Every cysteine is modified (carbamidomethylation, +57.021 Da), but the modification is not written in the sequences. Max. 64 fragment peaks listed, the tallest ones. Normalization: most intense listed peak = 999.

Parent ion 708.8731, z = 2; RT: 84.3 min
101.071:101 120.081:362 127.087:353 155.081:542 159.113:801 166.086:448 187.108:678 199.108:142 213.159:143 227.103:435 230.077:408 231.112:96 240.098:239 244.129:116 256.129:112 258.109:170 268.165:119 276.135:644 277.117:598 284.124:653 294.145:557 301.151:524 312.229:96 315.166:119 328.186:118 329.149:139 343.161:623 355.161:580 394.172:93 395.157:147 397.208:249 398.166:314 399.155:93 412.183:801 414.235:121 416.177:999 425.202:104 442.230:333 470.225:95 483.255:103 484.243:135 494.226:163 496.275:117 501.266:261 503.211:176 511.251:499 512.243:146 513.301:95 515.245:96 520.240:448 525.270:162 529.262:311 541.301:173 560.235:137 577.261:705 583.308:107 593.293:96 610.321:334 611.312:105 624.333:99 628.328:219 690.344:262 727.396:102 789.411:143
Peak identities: y(1) 166.086, y(2) 294.145, y(4) 520.240, y(5) 577.261, y(6) 690.344, y(7) 789.411, b(2) 187.108, b(3) 301.151, b(4) 416.177, b(5) 529.262, b(6) 628.328, b(7) 727.396, y(2)-H2O 276.135, y(2)-NH3 277.117, y(4)-NH3 503.211, y(5)-NH3 560.235, b(3)-NH3 284.124, b(4)-H2O 398.166, b(4)-NH3 399.155, b(5)-H2O 511.251, b(6)-H2O 610.321, a(2) 159.113, a(5) 501.266, internal GP-CO 127.087, internal GP 155.081, internal PE-CO 199.108, internal IV 213.159, internal PE 227.103, internal ND 230.077, internal EQ-H2O 240.098, internal EQ 258.109, internal LGP 268.165, internal IVV 312.229, internal DIV 328.186, internal NDI 343.161, internal PEQ 355.161, internal LGPE 397.208, internal GPEQ 412.183, internal VNDI 442.230, immonium Q 101.071, immonium F 120.081
Putative peptide: SVNDIVVLGPEQF - very strong
Formula: C64H101N15O21
Monoisotopic mass: 1415.7296 Da
Bond coverage: 10 of 12
Organism: Homo sapiens

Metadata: Material from Homo sapiens was analysed. Sample details: material: liver tissue; method: LC-MS/MS, Q Exactive HF. MS/MS fragmentation: HCD.